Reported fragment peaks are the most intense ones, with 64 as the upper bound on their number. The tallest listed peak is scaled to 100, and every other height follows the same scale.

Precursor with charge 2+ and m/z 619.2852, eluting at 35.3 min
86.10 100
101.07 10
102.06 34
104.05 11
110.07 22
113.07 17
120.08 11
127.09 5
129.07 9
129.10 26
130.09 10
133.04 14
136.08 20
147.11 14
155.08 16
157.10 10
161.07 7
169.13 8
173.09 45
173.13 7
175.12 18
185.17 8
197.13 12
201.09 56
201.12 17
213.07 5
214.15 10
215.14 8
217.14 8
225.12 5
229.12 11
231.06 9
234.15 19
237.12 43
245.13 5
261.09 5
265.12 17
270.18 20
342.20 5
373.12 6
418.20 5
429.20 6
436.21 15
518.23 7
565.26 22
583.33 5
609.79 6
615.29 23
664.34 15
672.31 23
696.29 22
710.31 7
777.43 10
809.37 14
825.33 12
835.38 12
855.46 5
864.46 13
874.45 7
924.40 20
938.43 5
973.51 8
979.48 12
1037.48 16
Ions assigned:
147.11: y1
234.15: y2
436.21: y4
696.29: y6
809.37: y7
924.40: y8
1037.48: y9
201.09: b2
429.20: b4
129.10: y1-H2O
130.09: y1-NH3
173.09: a2
342.20: internal-LDL
86.10: imm(L/I)
102.06: imm(E)
104.05: imm(M)
Suggested sequence: AELDLMESDSK
Estimated probability: 0.99
Theoretical neutral mass: 1236.5544 Da | Cleavages seen: 7 of 10 | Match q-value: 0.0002 | Precursor neutral mass: 1236.556 Da

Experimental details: The peptides come from proteins digested with trypsin. Fragmentation method: HCD.